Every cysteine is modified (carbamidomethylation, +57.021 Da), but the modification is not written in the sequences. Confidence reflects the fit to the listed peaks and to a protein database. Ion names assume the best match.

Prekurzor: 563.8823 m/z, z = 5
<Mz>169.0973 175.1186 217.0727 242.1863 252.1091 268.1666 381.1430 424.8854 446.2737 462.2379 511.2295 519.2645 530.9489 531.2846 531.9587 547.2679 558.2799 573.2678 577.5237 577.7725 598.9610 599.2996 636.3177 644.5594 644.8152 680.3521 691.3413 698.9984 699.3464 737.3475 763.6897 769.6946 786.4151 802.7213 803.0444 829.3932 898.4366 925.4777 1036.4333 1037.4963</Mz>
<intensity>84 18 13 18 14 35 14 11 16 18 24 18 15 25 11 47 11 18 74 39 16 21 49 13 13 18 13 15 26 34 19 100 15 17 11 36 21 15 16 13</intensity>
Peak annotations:
mz,ion
175.1186,y(1)
242.1863,b(2)
252.1091,int(HGG)
268.1666,int(PAV)
462.2379,y(8)^2
519.2645,y(10)^2
598.9610,y(17)^3
599.2996,y(17)^3 M+1
636.3177,y(12)^2
698.9984,y(21)^3
737.3475,y(22)^3
769.6946,y(23)^3
786.4151,y(7)
802.7213,y(24)^3
829.3932,y(16)^2
1037.4963,y(10)
Candidate: KIPAVPN[Deamidated]GTAAHGEAEPHGGHSGPELQR, more likely than not, 70%
Neutral mass: 2814.375 Da

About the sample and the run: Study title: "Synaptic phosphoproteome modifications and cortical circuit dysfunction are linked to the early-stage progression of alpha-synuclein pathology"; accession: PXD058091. organism=Mus musculus. The sample: strain: C57; material: sensorimotor cortex homogenate; treatment: alpha-synuclein preformed fibrils; time: 3 months post-injection; extract: phosphopeptide enrichment (PolyMAC). Digestion: trypsin. Setup: Orbitrap Fusion Lumos, HCD.